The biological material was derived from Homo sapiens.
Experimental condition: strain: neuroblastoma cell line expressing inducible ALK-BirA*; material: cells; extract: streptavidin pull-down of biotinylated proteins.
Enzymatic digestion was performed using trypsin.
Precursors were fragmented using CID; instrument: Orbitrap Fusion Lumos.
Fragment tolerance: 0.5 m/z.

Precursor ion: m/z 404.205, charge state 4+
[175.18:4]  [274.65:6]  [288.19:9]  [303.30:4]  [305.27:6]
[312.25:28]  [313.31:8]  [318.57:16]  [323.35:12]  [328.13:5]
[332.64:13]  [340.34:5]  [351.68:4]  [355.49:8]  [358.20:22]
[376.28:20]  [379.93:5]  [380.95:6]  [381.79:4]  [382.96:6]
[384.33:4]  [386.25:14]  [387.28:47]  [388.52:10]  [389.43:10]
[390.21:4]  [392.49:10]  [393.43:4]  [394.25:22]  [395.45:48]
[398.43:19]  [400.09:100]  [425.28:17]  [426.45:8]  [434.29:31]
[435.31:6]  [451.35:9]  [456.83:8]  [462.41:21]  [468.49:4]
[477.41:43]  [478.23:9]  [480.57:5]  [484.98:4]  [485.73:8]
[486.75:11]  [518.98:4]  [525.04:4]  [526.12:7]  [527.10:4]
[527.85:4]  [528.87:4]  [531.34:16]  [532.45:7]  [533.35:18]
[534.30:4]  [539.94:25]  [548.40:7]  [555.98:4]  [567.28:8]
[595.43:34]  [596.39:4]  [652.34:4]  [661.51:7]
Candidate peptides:
1. (tmtpro)-EVQHNC(mmts)QLHR | 99%
Modifications: a TMTpro tag on the N-terminus and methylthio (MMTS) blocking on C6 | Elemental formula: C60[13C]7H109N21[15N]2O19S2 | Explained intensity: 25% | Backbone bonds with an ion: 7 of 9 | From protein: PTB domain-containing engulfment adapter protein 1 (GULP1, Q9UBP9) | Position in protein: 88-97 | Protein's organism: Homo sapiens | Precursor neutral mass: 1612.791 Da
Fragment ions:
[175.18:4][y1]  [274.65:6][none]  [288.19:9][none]  [303.30:4][none]  [305.27:6][none]
[312.25:28][y2]  [313.31:8][none]  [318.57:16][none]  [323.35:12][none]  [328.13:5][none]
[332.64:13][none]  [340.34:5][none]  [351.68:4][none]  [355.49:8][none]  [358.20:22][none]
[376.28:20][none]  [379.93:5][none]  [380.95:6][none]  [381.79:4][none]  [382.96:6][none]
[384.33:4][none]  [386.25:14][none]  [387.28:47][none]  [388.52:10][none]  [389.43:10][none]
[390.21:4][none]  [392.49:10][none]  [393.43:4][none]  [394.25:22][none]  [395.45:48][none]
[398.43:19][none]  [400.09:100][none]  [425.28:17][y3]  [426.45:8][none]  [434.29:31][b1]
[435.31:6][b1 M+1]  [451.35:9][none]  [456.83:8][none]  [462.41:21][none]  [468.49:4][none]
[477.41:43][y7++]  [478.23:9][none]  [480.57:5][none]  [484.98:4][none]  [485.73:8][none]
[486.75:11][none]  [518.98:4][none]  [525.04:4][none]  [526.12:7][none]  [527.10:4][none]
[527.85:4][none]  [528.87:4][none]  [531.34:16][b6++]  [532.45:7][none]  [533.35:18][b2]
[534.30:4][b2 M+1]  [539.94:25][none]  [548.40:7][none]  [555.98:4][none]  [567.28:8][none]
[595.43:34][b7++]  [596.39:4][none]  [652.34:4][none]  [661.51:7][b3]